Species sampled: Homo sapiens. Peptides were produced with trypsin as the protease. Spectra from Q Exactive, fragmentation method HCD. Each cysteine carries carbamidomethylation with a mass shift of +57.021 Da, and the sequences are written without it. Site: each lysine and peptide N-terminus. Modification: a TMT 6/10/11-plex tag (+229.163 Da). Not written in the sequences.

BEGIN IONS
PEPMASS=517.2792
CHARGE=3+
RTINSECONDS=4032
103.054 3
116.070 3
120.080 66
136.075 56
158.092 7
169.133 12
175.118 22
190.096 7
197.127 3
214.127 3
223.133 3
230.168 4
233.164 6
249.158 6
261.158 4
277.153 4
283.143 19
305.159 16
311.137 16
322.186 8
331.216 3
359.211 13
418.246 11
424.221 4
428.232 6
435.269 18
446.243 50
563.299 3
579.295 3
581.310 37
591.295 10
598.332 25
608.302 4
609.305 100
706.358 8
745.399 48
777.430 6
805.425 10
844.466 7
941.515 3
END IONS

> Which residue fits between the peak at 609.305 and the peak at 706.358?
Observed 97.053, residue mass 97.053, matched to proline (P).

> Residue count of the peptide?
10 amino acid residues.

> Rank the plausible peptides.
ESYPVFYLFR (high, 99%)

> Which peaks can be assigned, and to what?
* 120.080 = Imm-F
* 136.075 = Imm-Y
* 158.092 = y1-NH3
* 169.133 = internal-PV-CO
* 175.118 = y1
* 197.127 = internal-PV
* 230.168 = whole tag
* 233.164 = internal-LF-CO
* 249.158 = internal-YL-CO
* 261.158 = internal-LF
* 277.153 = internal-YL
* 283.143 = internal-FY-CO
* 305.159 = y2-NH3
* 311.137 = internal-FY
* 322.186 = y2
* 331.216 = a1
* 359.211 = b1
* 418.246 = a2
* 424.221 = internal-FYL
* 428.232 = b2-H2O
* 435.269 = y3
* 446.243 = b2
* 581.310 = a3
* 591.295 = b3-H2O
* 598.332 = y4
* 609.305 = b3
* 706.358 = b4
* 745.399 = y5
* 777.430 = a5
* 805.425 = b5
* 844.466 = y6
* 941.515 = y7

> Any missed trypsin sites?
None present.

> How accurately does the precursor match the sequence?
Referenced to the computed m/z of 517.2799, the error is -1.4 ppm.